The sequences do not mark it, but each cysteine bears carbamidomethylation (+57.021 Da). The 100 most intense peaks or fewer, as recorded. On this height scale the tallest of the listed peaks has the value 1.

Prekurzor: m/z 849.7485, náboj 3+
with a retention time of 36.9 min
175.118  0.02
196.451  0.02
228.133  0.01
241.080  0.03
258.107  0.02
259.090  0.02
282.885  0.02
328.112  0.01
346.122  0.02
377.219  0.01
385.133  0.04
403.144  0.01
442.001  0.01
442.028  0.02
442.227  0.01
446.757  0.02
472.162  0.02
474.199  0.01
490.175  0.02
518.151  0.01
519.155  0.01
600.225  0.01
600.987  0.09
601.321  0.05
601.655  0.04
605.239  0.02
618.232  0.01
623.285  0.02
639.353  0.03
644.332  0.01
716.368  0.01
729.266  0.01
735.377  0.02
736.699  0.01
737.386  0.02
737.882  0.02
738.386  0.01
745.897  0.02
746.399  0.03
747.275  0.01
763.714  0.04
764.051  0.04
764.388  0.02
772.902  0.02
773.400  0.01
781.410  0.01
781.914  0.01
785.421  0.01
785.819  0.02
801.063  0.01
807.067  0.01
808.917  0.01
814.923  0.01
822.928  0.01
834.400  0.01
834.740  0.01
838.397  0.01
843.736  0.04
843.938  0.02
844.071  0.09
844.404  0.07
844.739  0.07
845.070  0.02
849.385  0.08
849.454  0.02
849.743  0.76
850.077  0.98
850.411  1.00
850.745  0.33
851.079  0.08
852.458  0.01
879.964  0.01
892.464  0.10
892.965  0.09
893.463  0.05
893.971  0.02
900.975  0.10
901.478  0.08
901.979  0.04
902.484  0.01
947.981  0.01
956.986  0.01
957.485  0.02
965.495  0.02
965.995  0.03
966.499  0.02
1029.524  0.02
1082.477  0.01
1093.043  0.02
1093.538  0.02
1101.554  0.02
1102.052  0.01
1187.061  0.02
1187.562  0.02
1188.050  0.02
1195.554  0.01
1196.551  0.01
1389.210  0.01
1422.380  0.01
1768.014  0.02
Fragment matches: 175.118 y1, 639.353 y6, 446.757 y8++, 745.897 y14++, 781.410 y15++, 852.458 y17++, 900.975 y18++, 965.495 y19++, 1029.524 y20++, 1101.554 y22++, 763.714 y23+++, 259.090 b2, 346.122 b3, 403.144 b4, 490.175 b5, 618.232 b6, 747.275 b7, 1187.061 b24++, 737.386 y14-NH3++, 772.902 y15-NH3++, 843.938 y17-NH3++, 892.464 y18-NH3++, 956.986 y19-NH3++, 1093.043 y22-NH3++, 241.080 b2-H2O, 328.112 b3-H2O, 385.133 b4-H2O, 472.162 b5-H2O, 600.225 b6-H2O, 729.266 b7-H2O, 843.736 p-H2O+++, 844.071 p-NH3+++, 849.743 p+++, 258.107 int. QE, 737.882 y14-NH3++ M+1, 738.386 y14-NH3++ M+2, 746.399 y14++ M+1, 764.051 y23+++ M+1, 764.388 y23+++ M+2, 773.400 y15-NH3++ M+1, 781.914 y15++ M+1, 844.404 p-NH3+++ M+1, 844.739 p-NH3+++ M+2, 845.070 p-NH3+++ M+3, 850.077 p+++ M+1, 850.411 p+++ M+2, 850.745 p+++ M+3, 892.965 y18-NH3++ M+1, 893.463 y18-NH3++ M+2, 893.971 y18-NH3++ M+3, 901.478 y18++ M+1, 901.979 y18++ M+2, 902.484 y18++ M+3, 957.485 y19-NH3++ M+1, 965.995 y19++ M+1, 966.499 y19++ M+2, 1093.538 y22-NH3++ M+1, 1102.052 y22++ M+1, 1187.562 b24++ M+1
Match: [+42.0106]-SESGSQEPAAAPNGSSRPRPPVGNR (confidence 99%)
Modifications: acetylation on the N-terminus
Molecular formula: C103H167N37O39
Calculated mass: 2546.2222 Da
Matched intensity: 85%
Backbone bonds with an ion: 12 of 24
Organism: Sparus aurata
Observed mass: 2546.224 Da

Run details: The sample was taken from Sparus aurata. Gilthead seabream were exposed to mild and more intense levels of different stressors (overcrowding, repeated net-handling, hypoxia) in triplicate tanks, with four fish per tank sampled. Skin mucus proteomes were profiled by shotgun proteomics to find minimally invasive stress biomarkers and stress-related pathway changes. Recorded for this sample: material: skin mucus; treatment: hypoxia. Enzymatic digestion was performed using trypsin. Run on Q Exactive.